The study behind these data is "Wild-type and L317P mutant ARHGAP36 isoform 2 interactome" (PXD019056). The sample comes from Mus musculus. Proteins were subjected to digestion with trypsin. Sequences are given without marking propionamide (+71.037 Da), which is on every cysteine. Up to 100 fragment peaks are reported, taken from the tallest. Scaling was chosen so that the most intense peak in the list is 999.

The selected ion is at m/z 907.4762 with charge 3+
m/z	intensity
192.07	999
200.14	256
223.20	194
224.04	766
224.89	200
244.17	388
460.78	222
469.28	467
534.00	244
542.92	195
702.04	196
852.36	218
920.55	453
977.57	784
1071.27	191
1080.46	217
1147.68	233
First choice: AKEDKDLDSQVSQEGLGPLLQPQPK (90%)
PTMs: none
Calculated mass: 2719.4028 Da
Mass error: +1.4 ppm
Explained intensity: 45%
Bonds covered: 6 of 24
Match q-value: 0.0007
Protein's organism: Mus musculus
Ion assignments: y2 at 244.17, y4 at 469.28, y8 at 920.55, y8^2 at 460.78, y9 at 977.57, y11 at 1147.68, b2 at 200.14